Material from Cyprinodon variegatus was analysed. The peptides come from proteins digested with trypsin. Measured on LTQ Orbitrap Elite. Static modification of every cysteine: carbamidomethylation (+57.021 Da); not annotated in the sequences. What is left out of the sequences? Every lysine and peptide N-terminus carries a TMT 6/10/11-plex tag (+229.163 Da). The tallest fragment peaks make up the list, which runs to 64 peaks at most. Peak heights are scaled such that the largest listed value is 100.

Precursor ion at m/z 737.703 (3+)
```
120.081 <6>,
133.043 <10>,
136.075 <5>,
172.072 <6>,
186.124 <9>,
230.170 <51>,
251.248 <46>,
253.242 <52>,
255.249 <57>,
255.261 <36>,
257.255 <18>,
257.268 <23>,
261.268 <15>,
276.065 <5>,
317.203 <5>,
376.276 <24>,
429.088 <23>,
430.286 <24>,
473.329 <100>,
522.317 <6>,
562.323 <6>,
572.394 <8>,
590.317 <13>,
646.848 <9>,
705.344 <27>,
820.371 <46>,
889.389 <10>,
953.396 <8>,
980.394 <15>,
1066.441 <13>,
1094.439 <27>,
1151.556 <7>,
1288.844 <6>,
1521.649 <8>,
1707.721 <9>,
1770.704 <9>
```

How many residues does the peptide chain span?
Peptide length = 15 residues.

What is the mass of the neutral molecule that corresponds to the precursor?
With 1.00728 as the proton mass, (m/z − 1.00728) × 3 = 2210.087 Da.

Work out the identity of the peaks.
120.08,Imm-F
133.04,Imm-C(cam)
172.07,int NG
230.17,cleaved tag
276.07,int CD
317.20,b1
376.28,y1
430.29,b2
473.33,y2
562.32,a3
572.39,y3
590.32,b3
705.34,b4
820.37,b5
980.39,b6
1094.44,b7

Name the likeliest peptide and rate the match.
SLCDDCNINGFNVPK
Match confidence: confident
Other possibilities: none

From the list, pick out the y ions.
y1, y2 and y3.

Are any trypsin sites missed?
No site was missed.